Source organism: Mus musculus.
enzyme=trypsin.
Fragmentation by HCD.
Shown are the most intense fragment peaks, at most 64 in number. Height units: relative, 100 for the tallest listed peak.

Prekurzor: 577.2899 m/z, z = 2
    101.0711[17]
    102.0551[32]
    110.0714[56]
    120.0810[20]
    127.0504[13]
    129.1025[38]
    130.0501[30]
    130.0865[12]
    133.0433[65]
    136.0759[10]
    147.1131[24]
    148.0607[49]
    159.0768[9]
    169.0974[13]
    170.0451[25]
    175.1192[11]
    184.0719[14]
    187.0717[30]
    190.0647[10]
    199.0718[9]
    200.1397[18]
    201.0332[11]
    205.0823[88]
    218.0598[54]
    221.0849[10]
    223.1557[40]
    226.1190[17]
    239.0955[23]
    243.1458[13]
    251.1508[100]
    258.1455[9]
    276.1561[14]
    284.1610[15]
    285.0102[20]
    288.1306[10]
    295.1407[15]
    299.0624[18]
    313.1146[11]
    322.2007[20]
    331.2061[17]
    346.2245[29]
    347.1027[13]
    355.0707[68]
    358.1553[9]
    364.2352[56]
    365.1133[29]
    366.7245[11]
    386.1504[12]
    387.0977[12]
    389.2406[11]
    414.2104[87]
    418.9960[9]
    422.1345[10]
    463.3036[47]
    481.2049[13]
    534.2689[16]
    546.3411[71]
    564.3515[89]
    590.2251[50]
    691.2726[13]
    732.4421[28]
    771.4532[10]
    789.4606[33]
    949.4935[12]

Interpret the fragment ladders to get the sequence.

The precursor sits at m/z 577.2899 with charge 2+, so the neutral mass is 1152.565 Da.

From the C-terminus, the y series, with water plus one proton (19.018) as its origin:
y1 148.0607: +129.0429 = E
y2 205.0823: +57.0216 = G
y3 365.1133: +160.0310 = C(+57.02)
y4 422.1345: +57.0212 = G
y6 590.2251: +168.0906 = possibly A + P
y7 691.2726: +101.0475 = T
The whole peptide (MH+) lies 462.30 above the last y ion, matching an open gap

Here is the b series, read from the N-terminus and starting from a proton (1.007):
b2 251.1508: +250.1435 = possibly H + L/I
b3 364.2352: +113.0844 = L/I
b4 463.3036: +99.0684 = V
b5 564.3515: +101.0479 = T
b7 732.4421: +168.0906 = possibly A + P
b8 789.4606: +57.0185 = G
b9 949.4935: +160.0329 = C(+57.02)
From: last b ion; to: whole peptide (MH+ - H2O); difference: 186.07 = possibly W, or A + D, or E + G

Sequence with mass gaps: [gap 250.1435]LVT[gap 168.0906]GC[+57.0215]GE. Read L as L or I.

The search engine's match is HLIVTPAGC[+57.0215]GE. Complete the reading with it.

HL weighs 250.143, for the gap of 250.1435.
PA weighs 168.090, for the gap of 168.0906.
Its calculated mass is 1152.560 Da, and the precursor gives 1152.565.

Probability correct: 99%
Annotation: 102.0551: imm(E), 110.0714: imm(H), 130.0501: y(1)-H2O, 133.0433: imm(C(cam)), 148.0607: y(1), 169.0974: int PA, 187.0717: y(2)-H2O, 190.0647: int GC[+57.0215]-CO, 205.0823: y(2), 218.0598: int GC[+57.0215], 223.1557: a(2), 226.1190: int PAG, 251.1508: b(2), 322.2007: b(6)-H2O++, 331.2061: b(6)++, 346.2245: b(3)-H2O, 347.1027: y(3)-H2O, 364.2352: b(3), 365.1133: y(3), 366.7245: b(7)++, 386.1504: int PAGC[+57.0215], 422.1345: y(4), 463.3036: b(4), 546.3411: b(5)-H2O, 564.3515: b(5), 590.2251: y(6), 691.2726: y(7), 732.4421: b(7), 771.4532: b(8)-H2O, 789.4606: b(8), 949.4935: b(9)